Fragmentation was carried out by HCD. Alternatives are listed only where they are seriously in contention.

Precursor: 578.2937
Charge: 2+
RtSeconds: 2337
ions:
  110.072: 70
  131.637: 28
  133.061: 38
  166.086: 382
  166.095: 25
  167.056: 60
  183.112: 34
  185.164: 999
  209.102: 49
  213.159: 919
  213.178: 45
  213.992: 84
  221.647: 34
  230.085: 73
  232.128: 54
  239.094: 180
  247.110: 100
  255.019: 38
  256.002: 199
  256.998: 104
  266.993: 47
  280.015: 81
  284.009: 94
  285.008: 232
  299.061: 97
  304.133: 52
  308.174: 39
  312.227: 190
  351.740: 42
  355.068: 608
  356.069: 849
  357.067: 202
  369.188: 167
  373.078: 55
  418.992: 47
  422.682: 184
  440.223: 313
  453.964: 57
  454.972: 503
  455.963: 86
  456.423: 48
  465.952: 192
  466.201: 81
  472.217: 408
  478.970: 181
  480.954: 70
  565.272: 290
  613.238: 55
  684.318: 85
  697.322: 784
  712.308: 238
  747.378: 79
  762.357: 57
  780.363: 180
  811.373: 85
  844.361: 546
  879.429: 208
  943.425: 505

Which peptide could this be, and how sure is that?
VIVM(+15.99)GAEAHVN
Certainty: 0.99

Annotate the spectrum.
110.072 immonium H, 133.061 y1, 185.164 a2, 209.102 int(AH), 213.159 b2, 232.128 y2, 247.110 int(VM(+15.99)), 304.133 int(VM(+15.99)G), 312.227 b3, 369.188 y3, 422.682 y8^2+, 440.223 y4, 472.217 y9^2+, 697.322 y7, 780.363 y8-CH4SO, 844.361 y8, 879.429 y9-CH4SO, 943.425 y9

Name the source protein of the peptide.
MOB kinase activator 3B (MOB3B, Q86TA1), residues 173 to 183.

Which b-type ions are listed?
b2 and b3.